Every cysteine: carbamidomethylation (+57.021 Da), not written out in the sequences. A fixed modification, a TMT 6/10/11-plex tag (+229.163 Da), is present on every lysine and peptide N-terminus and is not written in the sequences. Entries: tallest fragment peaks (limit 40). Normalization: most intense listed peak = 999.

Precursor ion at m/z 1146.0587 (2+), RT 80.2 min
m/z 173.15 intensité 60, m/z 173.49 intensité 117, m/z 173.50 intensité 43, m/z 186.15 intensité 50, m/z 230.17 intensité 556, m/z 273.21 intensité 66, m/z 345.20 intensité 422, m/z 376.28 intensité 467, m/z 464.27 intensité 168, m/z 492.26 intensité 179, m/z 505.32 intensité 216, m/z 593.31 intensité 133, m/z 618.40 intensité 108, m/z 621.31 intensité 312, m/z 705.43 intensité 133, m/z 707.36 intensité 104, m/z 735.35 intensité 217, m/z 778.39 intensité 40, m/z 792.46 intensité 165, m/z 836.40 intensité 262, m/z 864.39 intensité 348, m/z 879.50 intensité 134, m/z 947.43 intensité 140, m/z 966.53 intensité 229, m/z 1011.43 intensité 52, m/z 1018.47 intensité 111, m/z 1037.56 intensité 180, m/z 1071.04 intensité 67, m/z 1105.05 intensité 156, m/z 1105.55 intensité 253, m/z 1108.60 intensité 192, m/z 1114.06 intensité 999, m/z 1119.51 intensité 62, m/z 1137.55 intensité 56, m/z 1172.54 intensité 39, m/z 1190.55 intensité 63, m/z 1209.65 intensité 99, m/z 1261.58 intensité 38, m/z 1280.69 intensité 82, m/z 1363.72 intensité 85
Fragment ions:
mz,ion
376.28,y1
505.32,y2
618.40,y3
705.43,y4
792.46,y5
879.50,y6
966.53,y7
1037.56,y8
1108.60,y9
1209.65,y10
1280.69,y11
345.20,b1
492.26,b2
621.31,b3
735.35,b4
864.39,b5
1011.43,b6
1363.72,y12-CH4SO
947.43,b6-CH4SO
1018.47,b7-CH4SO
1119.51,b8-CH4SO
1190.55,b9-CH4SO
1261.58,b10-CH4SO
464.27,a2
593.31,a3
707.36,a4
836.40,a5
1114.06,parent-CH4SO²⁺
1137.55,parent-NH3²⁺
230.17,tag ion
Candidate peptides:
1. DFENEM[Oxidation]ATAASSSSLEK	99%
Chemical formula: C90[13C]8H157N21[15N]2O37S
Calculated mass: 2290.1041 Da
Matched intensity: 88%
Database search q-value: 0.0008
Measured neutral mass: 2290.103 Da
Termini: one end was not made by the enzyme

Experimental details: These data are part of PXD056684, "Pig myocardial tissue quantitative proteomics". Sample species: Sus scrofa domesticus. The sample: strain: Large White; material: myocardial tissue. The protease used was trypsin. The instrument in this experiment was Orbitrap Fusion; ions were fragmented by HCD.